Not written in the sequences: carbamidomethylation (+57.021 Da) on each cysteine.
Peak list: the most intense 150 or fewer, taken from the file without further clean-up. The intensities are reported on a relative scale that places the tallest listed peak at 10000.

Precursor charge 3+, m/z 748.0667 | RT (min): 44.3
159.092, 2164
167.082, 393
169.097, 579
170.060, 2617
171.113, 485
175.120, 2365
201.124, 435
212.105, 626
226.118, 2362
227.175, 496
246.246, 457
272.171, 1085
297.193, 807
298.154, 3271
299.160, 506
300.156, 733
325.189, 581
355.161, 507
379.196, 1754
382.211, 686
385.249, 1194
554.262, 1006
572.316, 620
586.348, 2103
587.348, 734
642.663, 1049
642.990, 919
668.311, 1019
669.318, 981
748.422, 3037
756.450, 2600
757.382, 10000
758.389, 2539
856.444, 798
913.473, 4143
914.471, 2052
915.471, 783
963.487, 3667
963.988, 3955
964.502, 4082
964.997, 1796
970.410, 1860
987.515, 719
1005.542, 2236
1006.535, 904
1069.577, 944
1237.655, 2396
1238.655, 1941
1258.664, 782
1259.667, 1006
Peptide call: KQSVFGASSLPAGVGVPEQLDR (highly likely, 90%)
Calculated monoisotopic mass: 2241.1753 Da | Precursor error: +1.3 ppm | Protein's organism: Mus musculus | Residues the ladder does not order: K1-L10, P11-A12, G13-V14, P17-D21
Fragment matches: 169.097 internal PA, 175.120 y1, 201.124 internal SL, 226.118 internal PAG, 325.189 internal PAGV, 355.161 internal PEQ, 379.196 y6++, 382.211 internal PAGVG, 572.316 b5-H2O, 757.382 y6, 758.389 y6 13C, 856.444 y7, 913.473 y8, 914.471 y8 13C, 915.471 y8 13C2, 987.515 b10-H2O, 1005.542 b10, 1069.577 y10, 1237.655 y12, 1238.655 y12 13C

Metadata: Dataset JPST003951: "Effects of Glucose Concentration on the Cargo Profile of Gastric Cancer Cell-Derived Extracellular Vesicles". Source species: Mus musculus. The sample: strain: GAN-KP gastric cancer cells; material: extracellular vesicles from conditioned medium. The protein sample was treated with trypsin for digestion. MS instrument: Q Exactive.